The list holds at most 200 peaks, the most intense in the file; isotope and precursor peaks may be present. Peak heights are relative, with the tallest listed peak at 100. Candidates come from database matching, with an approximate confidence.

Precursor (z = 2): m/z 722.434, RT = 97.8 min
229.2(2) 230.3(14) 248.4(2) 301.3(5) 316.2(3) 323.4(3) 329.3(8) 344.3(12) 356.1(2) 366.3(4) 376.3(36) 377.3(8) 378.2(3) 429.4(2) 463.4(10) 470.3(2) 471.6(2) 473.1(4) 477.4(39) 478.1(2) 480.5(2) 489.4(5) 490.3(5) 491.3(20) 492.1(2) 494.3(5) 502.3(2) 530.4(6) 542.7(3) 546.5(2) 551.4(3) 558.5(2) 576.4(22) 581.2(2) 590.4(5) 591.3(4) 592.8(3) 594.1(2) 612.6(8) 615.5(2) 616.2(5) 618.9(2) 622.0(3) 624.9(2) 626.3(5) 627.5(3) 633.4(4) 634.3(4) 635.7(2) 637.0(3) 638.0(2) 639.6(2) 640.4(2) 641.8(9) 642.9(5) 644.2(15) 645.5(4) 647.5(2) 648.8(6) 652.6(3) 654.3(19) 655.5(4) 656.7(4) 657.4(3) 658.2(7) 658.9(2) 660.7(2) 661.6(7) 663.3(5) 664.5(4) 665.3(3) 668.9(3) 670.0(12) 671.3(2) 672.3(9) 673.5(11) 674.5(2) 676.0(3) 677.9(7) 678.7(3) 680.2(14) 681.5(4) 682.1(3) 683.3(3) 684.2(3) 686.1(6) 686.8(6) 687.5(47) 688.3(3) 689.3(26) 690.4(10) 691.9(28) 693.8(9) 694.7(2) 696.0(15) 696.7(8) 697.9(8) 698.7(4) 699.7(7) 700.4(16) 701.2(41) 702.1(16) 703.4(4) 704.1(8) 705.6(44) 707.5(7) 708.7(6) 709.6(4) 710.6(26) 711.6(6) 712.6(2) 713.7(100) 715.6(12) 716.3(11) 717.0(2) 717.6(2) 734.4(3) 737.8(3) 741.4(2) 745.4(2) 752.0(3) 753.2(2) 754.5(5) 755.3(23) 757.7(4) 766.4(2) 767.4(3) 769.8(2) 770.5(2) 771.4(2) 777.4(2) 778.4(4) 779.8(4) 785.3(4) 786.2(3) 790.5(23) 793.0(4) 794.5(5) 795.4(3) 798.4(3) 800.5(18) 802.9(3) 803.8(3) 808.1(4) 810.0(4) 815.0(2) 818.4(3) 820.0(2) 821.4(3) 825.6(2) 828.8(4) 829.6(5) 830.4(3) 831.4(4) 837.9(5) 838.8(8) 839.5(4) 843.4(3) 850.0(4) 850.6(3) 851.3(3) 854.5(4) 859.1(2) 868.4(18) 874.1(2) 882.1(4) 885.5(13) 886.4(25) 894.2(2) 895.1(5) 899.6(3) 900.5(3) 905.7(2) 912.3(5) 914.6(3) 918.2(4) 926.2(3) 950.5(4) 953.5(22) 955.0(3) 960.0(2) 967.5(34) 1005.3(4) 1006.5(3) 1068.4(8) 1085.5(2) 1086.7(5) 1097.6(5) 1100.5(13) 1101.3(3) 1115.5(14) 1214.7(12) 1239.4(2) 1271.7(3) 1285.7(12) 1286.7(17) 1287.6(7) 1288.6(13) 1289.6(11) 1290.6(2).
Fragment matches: [(376.3, "y1"), (576.4, "y3"), (689.3, "y4"), (790.5, "y5"), (953.5, "y6"), (344.3, "b1"), (491.3, "b2"), (654.3, "b3"), (755.3, "b4"), (868.4, "b5"), (967.5, "b6"), (1068.4, "b7"), (950.5, "b6-NH3"), (316.2, "a1"), (626.3, "a3"), (477.4, "y2 or y6^2"), (713.7, "precursor-H2O^2"), (377.3, "y1+i"), (492.1, "b2+i"), (655.5, "b3+i"), (690.4, "y4+i")]
Likeliest peptide: [TMT6plex]-NFYTLVTK[TMT6plex] (99%)
Mods: a TMT 6/10/11-plex tag on the N-terminus and a TMT 6/10/11-plex tag on K8
Share of listed intensity explained: 29%
Observed mass: 1442.853 Da
Stretches of unproven order: none

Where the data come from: The biological material was derived from Mus musculus. Peptides were generated by digestion with trypsin. Peptide fragmentation: CID. The fragment scans are low resolution (about ±0.5 m/z).